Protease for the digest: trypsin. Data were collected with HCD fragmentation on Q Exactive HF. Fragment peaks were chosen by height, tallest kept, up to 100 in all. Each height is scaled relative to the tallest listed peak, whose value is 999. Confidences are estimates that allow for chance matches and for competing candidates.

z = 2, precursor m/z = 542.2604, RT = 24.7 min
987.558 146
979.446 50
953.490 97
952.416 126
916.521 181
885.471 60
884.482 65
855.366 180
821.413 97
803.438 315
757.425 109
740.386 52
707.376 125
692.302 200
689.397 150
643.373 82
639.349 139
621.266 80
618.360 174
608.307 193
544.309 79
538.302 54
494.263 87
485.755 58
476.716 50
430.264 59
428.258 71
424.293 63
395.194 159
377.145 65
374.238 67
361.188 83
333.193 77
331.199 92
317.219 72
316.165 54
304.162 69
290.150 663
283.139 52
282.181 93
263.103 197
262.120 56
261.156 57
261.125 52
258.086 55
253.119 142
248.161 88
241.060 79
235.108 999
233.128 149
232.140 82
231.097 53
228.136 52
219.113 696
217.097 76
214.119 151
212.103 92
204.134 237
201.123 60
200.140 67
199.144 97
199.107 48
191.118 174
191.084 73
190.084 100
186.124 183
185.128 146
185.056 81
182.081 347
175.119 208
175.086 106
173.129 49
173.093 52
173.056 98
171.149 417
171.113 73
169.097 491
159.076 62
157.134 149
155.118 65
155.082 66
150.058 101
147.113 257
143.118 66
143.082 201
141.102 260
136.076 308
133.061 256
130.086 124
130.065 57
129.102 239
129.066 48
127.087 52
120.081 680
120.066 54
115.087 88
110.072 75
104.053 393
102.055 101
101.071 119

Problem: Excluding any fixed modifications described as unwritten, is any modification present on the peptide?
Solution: Yes. Reportable: oxidation on M7.

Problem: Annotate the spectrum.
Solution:
- y1, 147.113
- y2, 248.161
- y3, 395.194
- y4, 494.263
- y5, 608.307
- y6, 707.376
- y7, 821.413
- b2, 263.103
- b3, 377.145
- y1-H2O, 129.102
- y1-NH3, 130.086
- y3-CH4SO, 331.199
- y4-CH4SO, 430.264
- y5-CH4SO, 544.309
- y6-CH4SO, 643.373
- a2, 235.108
- int(FNV), 361.188
- Imm-M, 104.053
- Imm-F, 120.081

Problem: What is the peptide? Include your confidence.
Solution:
#1 DFNVNVM[Oxidation]TK, very strong, 99%